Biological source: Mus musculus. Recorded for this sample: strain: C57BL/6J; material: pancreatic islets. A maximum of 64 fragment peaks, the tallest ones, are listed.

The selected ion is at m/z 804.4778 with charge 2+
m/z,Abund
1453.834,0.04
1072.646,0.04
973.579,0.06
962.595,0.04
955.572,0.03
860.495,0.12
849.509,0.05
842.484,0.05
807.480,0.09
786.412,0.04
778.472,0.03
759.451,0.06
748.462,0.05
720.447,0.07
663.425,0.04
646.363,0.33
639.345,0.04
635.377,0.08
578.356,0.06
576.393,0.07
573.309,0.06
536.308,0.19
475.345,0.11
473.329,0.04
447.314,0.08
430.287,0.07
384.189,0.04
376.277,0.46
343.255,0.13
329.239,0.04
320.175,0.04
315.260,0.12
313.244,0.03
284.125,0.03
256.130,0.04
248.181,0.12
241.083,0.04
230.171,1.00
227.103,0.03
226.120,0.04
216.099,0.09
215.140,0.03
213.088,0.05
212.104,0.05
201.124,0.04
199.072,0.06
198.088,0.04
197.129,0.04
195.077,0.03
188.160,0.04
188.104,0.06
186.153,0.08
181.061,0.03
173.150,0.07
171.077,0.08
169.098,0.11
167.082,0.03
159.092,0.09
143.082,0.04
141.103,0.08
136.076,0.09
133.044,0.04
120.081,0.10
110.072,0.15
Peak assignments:
y(1)	376.28
y(2)	536.31
y(3)	635.38
y(4)	748.46
y(5)	849.51
y(6)	962.60
b(1)	343.26
b(2)	430.29
b(4)	646.36
b(5)	759.45
b(6)	860.50
b(7)	973.58
b(8)	1072.65
b(6)-H2O	842.48
b(7)-H2O	955.57
a(1)	315.26
immonium C(cam)	133.04
whole tag	230.17
ID: (+229.16)-ISTN(+0.98)ITLVC(+57.02)K(+229.16)
Confidence: secure
Other candidates: none
Mods: a TMT 6/10/11-plex tag on the N-terminus, deamidation on N4, carbamidomethylation on C9 and a TMT 6/10/11-plex tag on K10
Monoisotopic mass: 1606.9370 Da
Backbone bonds with an ion: 8 of 9
Source protein: Cation-independent mannose-6-phosphate receptor (Igf2r, Q07113)
Observed mass: 1606.941 Da